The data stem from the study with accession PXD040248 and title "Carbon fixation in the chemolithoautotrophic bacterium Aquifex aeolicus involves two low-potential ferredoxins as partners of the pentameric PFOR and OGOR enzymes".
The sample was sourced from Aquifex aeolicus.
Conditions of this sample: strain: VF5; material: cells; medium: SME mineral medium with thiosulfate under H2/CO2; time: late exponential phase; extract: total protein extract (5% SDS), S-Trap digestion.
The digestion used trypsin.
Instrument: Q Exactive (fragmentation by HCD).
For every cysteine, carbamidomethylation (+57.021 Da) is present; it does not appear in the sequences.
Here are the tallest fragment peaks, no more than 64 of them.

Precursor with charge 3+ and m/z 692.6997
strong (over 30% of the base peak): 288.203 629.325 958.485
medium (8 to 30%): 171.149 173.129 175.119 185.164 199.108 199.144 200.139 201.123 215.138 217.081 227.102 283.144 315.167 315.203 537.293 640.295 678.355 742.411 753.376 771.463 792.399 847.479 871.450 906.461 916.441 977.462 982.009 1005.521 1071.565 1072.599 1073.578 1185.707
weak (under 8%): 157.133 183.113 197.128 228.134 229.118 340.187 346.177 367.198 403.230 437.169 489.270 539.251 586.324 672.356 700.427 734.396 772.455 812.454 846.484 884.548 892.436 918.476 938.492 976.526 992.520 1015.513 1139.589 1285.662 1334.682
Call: ISYGEIKDVLSELPEDIR
Assignment confidence: 99%
Monoisotopic mass: 2075.0787 Da
Cleavages seen: 12 of 17
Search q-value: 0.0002
From protein: DUF2267 domain-containing protein (aq_888, O67038)
Measured neutral mass: 2075.077 Da
Residues the ladder does not order: Y3-K7, P14-E15
Interpreted peaks: [(173.129, "a2"), (175.119, "y1"), (183.113, "b2-H2O"), (199.108, "PE-CO internal"), (201.123, "b2"), (217.081, "SE internal"), (227.102, "PE internal"), (229.118, "DI internal"), (288.203, "y2"), (315.167, "y5 2+"), (340.187, "ELP internal"), (346.177, "b3-H2O"), (403.230, "y3"), (437.169, "SYGE internal"), (629.325, "y5"), (742.411, "y6"), (871.450, "y7"), (906.461, "b8"), (938.492, "y16 2+"), (958.485, "y8"), (982.009, "y17 2+"), (1005.521, "b9"), (1071.565, "y9"), (1285.662, "y11"), (1334.682, "b12")]